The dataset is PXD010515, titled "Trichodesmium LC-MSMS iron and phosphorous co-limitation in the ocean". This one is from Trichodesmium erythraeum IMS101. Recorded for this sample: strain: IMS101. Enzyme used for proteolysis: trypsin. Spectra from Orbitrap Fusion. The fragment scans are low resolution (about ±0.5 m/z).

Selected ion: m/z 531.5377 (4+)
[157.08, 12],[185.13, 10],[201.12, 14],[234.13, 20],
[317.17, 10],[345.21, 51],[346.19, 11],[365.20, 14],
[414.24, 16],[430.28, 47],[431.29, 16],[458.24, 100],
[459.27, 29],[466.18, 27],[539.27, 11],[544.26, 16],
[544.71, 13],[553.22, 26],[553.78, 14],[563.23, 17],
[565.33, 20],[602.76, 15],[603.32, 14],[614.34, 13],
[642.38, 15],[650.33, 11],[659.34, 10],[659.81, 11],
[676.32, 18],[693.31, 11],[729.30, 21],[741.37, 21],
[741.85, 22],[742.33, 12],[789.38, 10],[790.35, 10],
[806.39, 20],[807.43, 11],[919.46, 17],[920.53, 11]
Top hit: RSTLPSPNDHVILQVTMSK
Match probability: 99%
Modified residues: none
Formula: C91H155N27O29S
Theoretical neutral mass: 2122.1205 Da
Precursor mass error: +0.6 ppm
Organism: Trichodesmium erythraeum
Neutral mass: 2122.122 Da
Order taken from the database: R1-T3, P5-S6, P7-H10, S18-K19
Assignments: 234.13: y2, 317.17: a3, 345.21: b3, 365.20: y3, 430.28: a4, 458.24: b4, 459.27: b4 M+1, 466.18: y4, 544.26: b10-H2O^2+, 553.22: b10^2+, 565.33: y5, 602.76: b11^2+, 614.34: a6, 642.38: b6, 659.34: b12^2+, 676.32: y6-NH3, 693.31: y6, 741.85: y13^2+, 789.38: y7-NH3, 806.39: y7, 807.43: y7 M+1, 919.46: y8, 920.53: y8 M+1